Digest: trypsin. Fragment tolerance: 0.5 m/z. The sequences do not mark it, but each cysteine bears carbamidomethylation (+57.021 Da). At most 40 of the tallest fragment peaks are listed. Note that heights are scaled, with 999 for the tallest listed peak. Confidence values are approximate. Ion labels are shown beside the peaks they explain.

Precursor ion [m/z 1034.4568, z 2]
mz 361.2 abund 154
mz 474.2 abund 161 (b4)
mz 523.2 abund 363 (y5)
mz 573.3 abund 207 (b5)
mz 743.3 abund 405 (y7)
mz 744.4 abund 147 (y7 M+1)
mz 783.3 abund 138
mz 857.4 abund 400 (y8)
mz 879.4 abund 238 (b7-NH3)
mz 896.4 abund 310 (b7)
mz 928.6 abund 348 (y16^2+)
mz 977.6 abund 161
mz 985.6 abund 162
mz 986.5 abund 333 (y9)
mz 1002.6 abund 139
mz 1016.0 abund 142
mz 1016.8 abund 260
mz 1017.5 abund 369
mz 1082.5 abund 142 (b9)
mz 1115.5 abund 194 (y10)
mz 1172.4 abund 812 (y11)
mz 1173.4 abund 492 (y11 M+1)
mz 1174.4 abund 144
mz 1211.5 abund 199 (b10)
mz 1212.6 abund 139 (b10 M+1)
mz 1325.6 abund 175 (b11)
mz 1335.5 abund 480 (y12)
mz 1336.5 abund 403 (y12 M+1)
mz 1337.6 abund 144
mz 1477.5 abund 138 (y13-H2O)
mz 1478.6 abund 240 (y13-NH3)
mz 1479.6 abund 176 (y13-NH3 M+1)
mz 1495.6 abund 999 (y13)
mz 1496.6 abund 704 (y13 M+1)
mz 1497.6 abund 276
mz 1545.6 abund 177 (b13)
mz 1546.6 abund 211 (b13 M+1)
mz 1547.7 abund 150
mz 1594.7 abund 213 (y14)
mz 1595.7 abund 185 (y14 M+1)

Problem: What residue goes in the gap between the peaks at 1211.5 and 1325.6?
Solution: Gap of 114.1 observed, consistent with residue mass 114.0 for asparagine (N).

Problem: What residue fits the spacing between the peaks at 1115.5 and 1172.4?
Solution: That is a gap of 56.9, so it matches glycine (G) (residue mass 57.0).

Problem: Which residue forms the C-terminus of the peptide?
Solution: Residue: lysine (K).

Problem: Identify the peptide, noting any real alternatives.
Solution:
1. VINFVCYGEENGYSAM[+15.9949]AK	99%

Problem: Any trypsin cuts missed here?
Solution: None.

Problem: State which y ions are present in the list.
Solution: y5, y7, y8, y9, y10, y11, y12, y13, y14 and y16.

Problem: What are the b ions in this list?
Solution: b4, b5, b7, b9, b10, b11 and b13.